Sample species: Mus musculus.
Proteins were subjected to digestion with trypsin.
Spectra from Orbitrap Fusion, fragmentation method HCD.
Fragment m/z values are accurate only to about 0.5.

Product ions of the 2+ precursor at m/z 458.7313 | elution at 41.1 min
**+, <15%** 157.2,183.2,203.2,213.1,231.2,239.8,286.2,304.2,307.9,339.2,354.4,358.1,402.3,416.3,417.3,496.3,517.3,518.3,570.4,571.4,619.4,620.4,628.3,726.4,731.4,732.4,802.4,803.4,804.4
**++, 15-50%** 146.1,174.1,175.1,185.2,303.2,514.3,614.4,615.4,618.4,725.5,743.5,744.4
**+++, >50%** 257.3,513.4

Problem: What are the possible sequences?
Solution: (ac)-METPIQR
Confidence in the match: 0.99

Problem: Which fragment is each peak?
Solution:
* 146.1 = a1
* 157.2 = y1-18
* 174.1 = b1
* 175.1 = y1
* 257.3 = y4^2
* 286.2 = y2-17
* 303.2 = b2 or y2
* 307.9 = y5^2
* 416.3 = y3
* 417.3 = y3 iso1
* 496.3 = y4-17
* 513.4 = y4
* 514.3 = y4 iso1
* 614.4 = y5
* 615.4 = y5 iso1
* 725.5 = y6-18 or b6-17
* 743.5 = y6
* 744.4 = y6 iso1

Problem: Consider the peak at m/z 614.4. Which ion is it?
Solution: At m/z 614.4: y5, corresponding to the last 5 residues (TPIQR), charge 1+.

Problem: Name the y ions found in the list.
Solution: y1, y3, y4, y5 and y6.